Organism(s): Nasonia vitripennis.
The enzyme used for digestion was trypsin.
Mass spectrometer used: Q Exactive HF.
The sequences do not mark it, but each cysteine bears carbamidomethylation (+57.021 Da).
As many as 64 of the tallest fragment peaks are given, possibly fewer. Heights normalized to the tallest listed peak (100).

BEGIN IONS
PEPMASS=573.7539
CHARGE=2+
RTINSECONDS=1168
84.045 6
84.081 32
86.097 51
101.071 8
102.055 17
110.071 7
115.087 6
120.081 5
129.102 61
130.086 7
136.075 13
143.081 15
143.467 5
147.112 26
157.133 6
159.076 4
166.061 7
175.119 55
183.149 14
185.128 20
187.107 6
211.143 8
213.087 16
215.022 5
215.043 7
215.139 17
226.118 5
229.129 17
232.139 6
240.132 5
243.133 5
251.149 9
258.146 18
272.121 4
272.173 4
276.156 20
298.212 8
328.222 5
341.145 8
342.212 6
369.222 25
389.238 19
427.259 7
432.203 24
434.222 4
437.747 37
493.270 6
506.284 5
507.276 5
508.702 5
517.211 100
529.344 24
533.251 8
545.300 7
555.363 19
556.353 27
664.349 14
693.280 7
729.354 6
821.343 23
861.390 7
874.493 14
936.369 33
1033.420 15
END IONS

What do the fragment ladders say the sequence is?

Converting the precursor at m/z 573.7539 (2+) to neutral mass gives 1145.493 Da.

Series: y; read from: C-terminus; start: water plus a proton (19.018):
y1 175.119: +156.101 = R
y3 432.203: +257.084 = a gap that may be C(+57.02) + P, or E + Q (this step gives no order)
y4 533.251: +101.048 = T
y5 693.280: +160.029 = C(+57.02)
y6 821.343: +128.063 = Q
y7 936.369: +115.026 = D
y8 1033.420: +97.051 = P
The gap from the last y ion to the whole peptide (MH+) is 113.08, which corresponds to L/I

These singly charged ions give only part of the sequence: LPDQCT{257.084}R. Leu and Ile weigh the same, so both are written L.

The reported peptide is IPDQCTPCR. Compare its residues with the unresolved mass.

257.084 = PC[Carbamidomethyl] (calculated 257.083)
Its calculated mass is 1145.496 Da, and the precursor gives 1145.493.

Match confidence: 0.99
Ions assigned:
84.045	Imm-Q-NH3
86.097	Imm-L/I
101.071	Imm-Q
175.119	y(1)
183.149	a(2)
211.143	b(2)
341.145	int. PDQ
432.203	y(3)
508.702	y(8)-NH3++
517.211	y(8)++
533.251	y(4)
693.280	y(5)
821.343	y(6)
936.369	y(7)
1033.420	y(8)